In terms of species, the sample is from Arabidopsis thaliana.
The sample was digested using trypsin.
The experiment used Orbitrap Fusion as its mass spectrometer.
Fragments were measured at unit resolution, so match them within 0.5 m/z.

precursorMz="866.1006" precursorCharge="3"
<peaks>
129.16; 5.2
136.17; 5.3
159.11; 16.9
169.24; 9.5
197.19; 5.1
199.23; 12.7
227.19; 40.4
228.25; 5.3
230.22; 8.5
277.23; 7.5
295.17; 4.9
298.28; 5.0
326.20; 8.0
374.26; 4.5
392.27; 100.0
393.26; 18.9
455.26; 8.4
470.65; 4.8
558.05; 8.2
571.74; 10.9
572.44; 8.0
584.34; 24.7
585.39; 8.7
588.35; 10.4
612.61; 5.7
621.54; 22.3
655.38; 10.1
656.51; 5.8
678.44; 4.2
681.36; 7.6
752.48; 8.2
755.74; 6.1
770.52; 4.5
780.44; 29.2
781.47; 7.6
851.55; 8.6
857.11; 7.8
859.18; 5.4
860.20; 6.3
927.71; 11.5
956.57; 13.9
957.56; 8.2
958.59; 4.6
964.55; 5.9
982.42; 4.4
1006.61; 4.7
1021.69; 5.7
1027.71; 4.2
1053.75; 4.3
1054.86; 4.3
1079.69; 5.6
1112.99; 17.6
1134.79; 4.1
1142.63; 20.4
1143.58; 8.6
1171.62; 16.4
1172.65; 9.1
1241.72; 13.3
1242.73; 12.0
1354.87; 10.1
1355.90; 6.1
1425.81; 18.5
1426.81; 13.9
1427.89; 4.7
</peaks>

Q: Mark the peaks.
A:
m/z 295.17: y2 +EF
m/z 392.27: y3 +P
m/z 588.35: y5 +PV
m/z 1171.62: y10
m/z 655.38: b6
m/z 770.52: b7 +D
m/z 956.57: b9 +GE
m/z 1142.63: b10 +W
m/z 571.74: b10^2
m/z 1241.72: b11 +V
m/z 621.54: b11^2
m/z 1354.87: b12 +L
m/z 1425.81: b13 +A
m/z 1053.75: b19^2
m/z 277.23: y2-H2O
m/z 374.26: y3-H2O
m/z 752.48: b7-H2O
m/z 860.20: parent-H2O^3
m/z 159.11: immonium W
m/z 393.26: y3 13C
m/z 957.56: b9 13C
m/z 1143.58: b10 13C
m/z 1172.65: y10 13C
m/z 1355.90: b12 13C
m/z 1426.81: b13 13C

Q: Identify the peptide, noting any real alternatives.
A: GLIKNEDGEWVLAPVEEEPVPEF (confident)

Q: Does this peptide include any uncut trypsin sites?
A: 1 skipped, after K4.

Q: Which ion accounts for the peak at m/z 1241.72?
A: The m/z 1241.72 peak is b11, meaning the first 11 residues (GLIKNEDGEWV), charge 1+.